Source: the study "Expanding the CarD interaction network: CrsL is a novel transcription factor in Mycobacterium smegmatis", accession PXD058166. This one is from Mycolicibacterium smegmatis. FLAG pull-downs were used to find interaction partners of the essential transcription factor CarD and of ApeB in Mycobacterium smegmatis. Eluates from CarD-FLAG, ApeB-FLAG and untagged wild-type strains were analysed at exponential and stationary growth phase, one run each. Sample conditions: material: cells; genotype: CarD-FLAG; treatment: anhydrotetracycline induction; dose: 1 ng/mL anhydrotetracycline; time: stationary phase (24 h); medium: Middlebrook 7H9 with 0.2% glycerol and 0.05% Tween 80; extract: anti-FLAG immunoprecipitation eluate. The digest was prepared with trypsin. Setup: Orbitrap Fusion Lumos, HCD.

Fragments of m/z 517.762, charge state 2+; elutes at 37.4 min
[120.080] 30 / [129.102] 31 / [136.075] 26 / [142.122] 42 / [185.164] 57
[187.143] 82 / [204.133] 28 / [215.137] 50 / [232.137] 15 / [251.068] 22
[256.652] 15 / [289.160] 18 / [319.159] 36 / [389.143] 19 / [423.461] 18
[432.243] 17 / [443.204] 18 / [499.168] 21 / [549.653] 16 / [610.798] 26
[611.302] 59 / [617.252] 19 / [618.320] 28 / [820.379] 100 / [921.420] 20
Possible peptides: {"LTSDWLDGK": "secure, 99%"}
Molecular formula: C46H71N11O16; Backbone bonds with an ion: 6 of 8; From protein: ABC transporter domain protein (MSMEI_3568, I7GA58); Protein positions: 159-167; Taxon: Mycolicibacterium smegmatis; Observed mass: 1033.509 Da
Fragment assignments: 129.102: y_1-H2O | 187.143: a_2 | 204.133: y_2 | 215.137: b_2 | 319.159: y_3 | 389.143: internal SDW | 432.243: y_4 | 618.320: y_5 | 820.379: y_7 | 921.420: y_8